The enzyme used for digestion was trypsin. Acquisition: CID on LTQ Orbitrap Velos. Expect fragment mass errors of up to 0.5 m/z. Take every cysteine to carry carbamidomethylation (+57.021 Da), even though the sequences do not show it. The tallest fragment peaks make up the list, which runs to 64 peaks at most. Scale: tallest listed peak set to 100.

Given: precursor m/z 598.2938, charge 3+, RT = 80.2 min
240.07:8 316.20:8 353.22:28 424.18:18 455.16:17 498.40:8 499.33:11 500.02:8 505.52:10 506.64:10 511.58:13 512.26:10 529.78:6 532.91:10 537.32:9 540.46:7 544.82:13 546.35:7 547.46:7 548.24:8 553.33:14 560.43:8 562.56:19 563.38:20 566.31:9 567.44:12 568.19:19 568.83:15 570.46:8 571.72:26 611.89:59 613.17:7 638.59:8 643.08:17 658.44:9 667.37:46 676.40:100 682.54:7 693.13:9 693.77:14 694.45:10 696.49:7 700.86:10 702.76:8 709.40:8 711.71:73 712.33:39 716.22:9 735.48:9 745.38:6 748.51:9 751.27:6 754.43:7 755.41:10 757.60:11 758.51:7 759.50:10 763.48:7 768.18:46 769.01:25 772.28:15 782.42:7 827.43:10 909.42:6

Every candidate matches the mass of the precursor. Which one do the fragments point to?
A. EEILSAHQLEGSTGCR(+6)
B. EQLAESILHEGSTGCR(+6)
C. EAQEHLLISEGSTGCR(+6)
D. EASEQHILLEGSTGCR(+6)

Answer: B
For the b and y ions, the match counts are 7 for A, 13 for B, 4 for C and 8 for D.

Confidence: very high, 99%
Labelled peaks:
676.40 → y12^2
711.71 → y13^2
611.89 → y11^2
768.18 → y14^2
667.37 → y12-H2O^2
353.22 → b3-H2O
568.19 → y10^2 or y5-H2O
424.18 → b4-H2O
455.16 → y8^2
772.28 → y7
553.33 → b5-H2O
511.58 → b9^2 or y9^2
499.33 → y4
658.44 → b6
240.07 → b2-H2O
909.42 → y8